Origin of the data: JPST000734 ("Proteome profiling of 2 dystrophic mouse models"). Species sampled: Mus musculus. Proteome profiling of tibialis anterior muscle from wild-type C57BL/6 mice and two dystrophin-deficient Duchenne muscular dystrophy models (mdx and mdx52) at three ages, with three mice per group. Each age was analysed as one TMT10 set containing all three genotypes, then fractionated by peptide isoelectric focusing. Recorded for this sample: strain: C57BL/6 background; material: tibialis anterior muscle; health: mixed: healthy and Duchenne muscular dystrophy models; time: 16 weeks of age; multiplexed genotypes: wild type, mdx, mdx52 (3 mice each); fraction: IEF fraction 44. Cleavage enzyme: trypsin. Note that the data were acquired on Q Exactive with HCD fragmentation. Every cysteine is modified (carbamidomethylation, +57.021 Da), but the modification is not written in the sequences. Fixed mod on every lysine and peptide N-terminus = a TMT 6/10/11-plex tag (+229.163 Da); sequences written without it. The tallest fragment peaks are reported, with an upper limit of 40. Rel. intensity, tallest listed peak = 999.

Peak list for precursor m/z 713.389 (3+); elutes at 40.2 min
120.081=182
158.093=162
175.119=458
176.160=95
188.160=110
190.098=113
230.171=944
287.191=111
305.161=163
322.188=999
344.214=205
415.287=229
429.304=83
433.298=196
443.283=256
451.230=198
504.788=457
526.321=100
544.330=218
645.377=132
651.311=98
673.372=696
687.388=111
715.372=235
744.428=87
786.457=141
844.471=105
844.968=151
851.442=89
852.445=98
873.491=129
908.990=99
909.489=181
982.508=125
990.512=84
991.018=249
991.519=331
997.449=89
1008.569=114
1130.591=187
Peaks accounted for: 175.119 y1 +R; 322.188 y2 +F; 451.230 y3 +E; 651.311 y5 +AE; 1008.569 y6 +K; 504.788 y6²⁺; 287.191 b1 +G; 344.214 b2 +G; 443.283 b3 +V; 544.330 b4 +T; 673.372 b5 +E; 786.457 b6 +I; 873.491 b7 +S; 1130.591 b10 +AAD; 744.428 b11²⁺ +K; 844.471 b13²⁺ +AE; 908.990 b14²⁺ +E; 158.093 y1-NH3; 305.161 y2-NH3; 526.321 b4-H2O; 415.287 a3; 645.377 a5; 429.304 internal-KA; 687.388 internal-KAEE; 120.081 imm(F); 230.171 cleaved tag; 844.968 b13²⁺ M+1; 909.489 b14²⁺ M+1
Possible sequences:
1. GGVTEISAADKAEEFR: high
Modified residues: only the fixed ones
Monoisotopic mass: 2137.1421 Da
Share of listed intensity explained: 79%
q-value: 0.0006
Organism: Mus musculus
Residues whose order the peaks leave open: A8-D10, A12-E13